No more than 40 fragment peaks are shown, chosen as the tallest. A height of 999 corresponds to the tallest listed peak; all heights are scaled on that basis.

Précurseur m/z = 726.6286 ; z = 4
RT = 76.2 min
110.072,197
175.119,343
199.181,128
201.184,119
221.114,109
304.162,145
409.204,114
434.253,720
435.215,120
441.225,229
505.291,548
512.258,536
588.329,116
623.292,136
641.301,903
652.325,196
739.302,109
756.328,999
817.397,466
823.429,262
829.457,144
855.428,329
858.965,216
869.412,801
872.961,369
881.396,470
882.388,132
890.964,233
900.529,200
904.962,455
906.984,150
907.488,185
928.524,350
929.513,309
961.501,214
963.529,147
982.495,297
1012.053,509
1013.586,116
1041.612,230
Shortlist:
1. (+304.21)-EAM(+15.99)NDPLLERYGVIILDEAHER (confidence 99%)
Modified residues: an iTRAQ 8-plex tag on the N-terminus and oxidation on M3 | Mass error: +1.8 ppm | Backbone bonds with an ion: 16 of 21 | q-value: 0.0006 | Precursor neutral mass: 2902.485 Da
Identified fragments: imm. H (110.072), y1 (175.119), y3^2 (221.114), y2 (304.162), b1 (434.253), y3 (441.225), b2 (505.291), y4 (512.258), b3-64 (588.329), y5-18 (623.292), y5 (641.301), b3 (652.325), y6-17 (739.302), y6 (756.328), b5-64 (817.397), b12^2 (855.428), y7 (869.412), b5 (881.396), b5+i (882.388), b13^2 (904.962), y15^2 (906.984), y15^2+i (907.488), b14^2 (961.501), y16^2 (963.529), y8 (982.495), y17^2 (1012.053)

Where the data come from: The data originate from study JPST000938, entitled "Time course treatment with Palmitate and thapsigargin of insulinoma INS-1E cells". The sample is from Rattus rattus. The sample: material: INS-1E insulinoma cells; strain: INS-1E. The sample was digested using trypsin. Instrument: LTQ Orbitrap Velos; fragmentation: HCD.